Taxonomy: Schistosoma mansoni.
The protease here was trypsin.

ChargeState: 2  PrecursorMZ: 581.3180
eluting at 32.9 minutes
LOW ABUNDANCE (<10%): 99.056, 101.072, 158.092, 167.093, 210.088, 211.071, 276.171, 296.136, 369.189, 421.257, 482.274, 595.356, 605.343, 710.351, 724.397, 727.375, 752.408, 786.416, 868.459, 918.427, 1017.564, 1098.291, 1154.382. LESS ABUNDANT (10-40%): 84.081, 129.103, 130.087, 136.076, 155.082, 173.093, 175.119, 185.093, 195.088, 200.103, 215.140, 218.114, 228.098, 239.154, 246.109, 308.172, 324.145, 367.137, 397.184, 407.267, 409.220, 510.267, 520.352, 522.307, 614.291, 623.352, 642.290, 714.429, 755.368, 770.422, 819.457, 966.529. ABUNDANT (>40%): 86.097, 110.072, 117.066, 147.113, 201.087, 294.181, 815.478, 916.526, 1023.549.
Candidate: [+57.0215]-STTTGHLIFK, 85%
Modifications: carbamidomethylation on the N-terminus
Molecular formula: C52H84N14O16
Theoretical neutral mass: 1160.6190 Da
Precursor error: +2.1 ppm
Bonds covered: 8 of 9
Neutral mass: 1160.621 Da
Labelled peaks: 916.53 is y8+, 110.07 is imm(H), 117.07 is a1+, 815.48 is y7+, 294.18 is y2+, 147.11 is y1+, 86.10 is imm(L/I), 129.10 is y1-H2O+, 195.09 is internal GH, 714.43 is y6+, 84.08 is imm(K-NH3), 228.10 is b2-H2O+, 409.22 is internal TGHL, 642.29 is b6+, 218.11 is a2+, 130.09 is y1-NH3+, 308.17 is internal GHL, 614.29 is a6+, 407.27 is y3+, 246.11 is b2+, 520.35 is y4+, 755.37 is b7+, 397.18 is internal TTGH, 167.09 is internal GH-CO, 296.14 is internal TGH, 868.46 is b8+, 727.38 is a7+, 369.19 is b7-H2O++, 276.17 is y2-H2O+, 421.26 is internal GHLI, 1017.56 is y9+